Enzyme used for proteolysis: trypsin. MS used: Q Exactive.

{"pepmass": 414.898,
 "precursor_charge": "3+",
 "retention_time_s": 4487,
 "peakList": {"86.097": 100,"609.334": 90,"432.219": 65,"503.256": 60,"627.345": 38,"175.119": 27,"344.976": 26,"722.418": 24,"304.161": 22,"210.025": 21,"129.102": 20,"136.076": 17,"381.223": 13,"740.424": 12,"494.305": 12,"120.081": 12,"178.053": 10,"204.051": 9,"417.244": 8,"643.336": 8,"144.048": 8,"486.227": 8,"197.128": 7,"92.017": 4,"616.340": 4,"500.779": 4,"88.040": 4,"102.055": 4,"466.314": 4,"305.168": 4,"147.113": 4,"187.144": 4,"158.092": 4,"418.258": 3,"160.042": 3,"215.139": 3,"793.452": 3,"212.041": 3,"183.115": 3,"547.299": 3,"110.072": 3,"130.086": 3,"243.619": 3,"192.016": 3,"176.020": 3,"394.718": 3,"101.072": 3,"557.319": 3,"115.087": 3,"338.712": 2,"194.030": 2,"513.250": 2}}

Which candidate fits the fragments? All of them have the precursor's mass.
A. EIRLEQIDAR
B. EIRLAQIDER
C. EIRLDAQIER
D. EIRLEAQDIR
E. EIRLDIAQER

EIRLDIAQER, candidate E. For the b and y ions, the match counts are 3 for A, 4 for B, 7 for C, 3 for D and 9 for E.

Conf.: 99%
Assigned peaks: 86.097 [L/I immonium] | 88.040 [D immonium] | 101.072 [Q immonium] | 102.055 [a1] | 158.092 [y1-NH3] | 175.119 [y1] | 215.139 [a2] | 243.619 [y4-NH3 2+] | 304.161 [y2] | 305.168 [b5-H2O 2+] | 381.223 [b3-H2O] | 432.219 [y3] | 486.227 [y4-NH3] | 494.305 [b4-H2O] | 500.779 [y8 2+] | 503.256 [y4] | 557.319 [y9 2+] | 609.334 [b5-H2O] | 616.340 [y5] | 627.345 [b5] | 722.418 [b6-H2O] | 740.424 [b6] | 793.452 [b7-H2O]